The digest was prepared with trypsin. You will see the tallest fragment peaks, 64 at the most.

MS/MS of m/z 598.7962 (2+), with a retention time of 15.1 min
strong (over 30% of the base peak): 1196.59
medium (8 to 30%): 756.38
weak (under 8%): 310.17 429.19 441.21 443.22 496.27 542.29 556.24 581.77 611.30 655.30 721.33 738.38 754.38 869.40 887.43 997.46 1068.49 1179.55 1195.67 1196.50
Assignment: KAQDVVDMYK [very strong]
PTMs: none; Calculated monoisotopic mass: 1195.5907 Da; Error: -10.7 ppm; Intensity explained: 90%; Bond coverage: 8 of 9; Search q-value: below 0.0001; Observed mass: 1195.578 Da; Order taken from the database: Y9-K10
Assigned peaks:
310.17	y2
441.21	y3
443.22	b4
542.29	b5
556.24	y4
655.30	y5
738.38	b7-18
754.38	y6
756.38	b7
869.40	y7
887.43	b8
997.46	y8
1068.49	y9
1196.59	precursor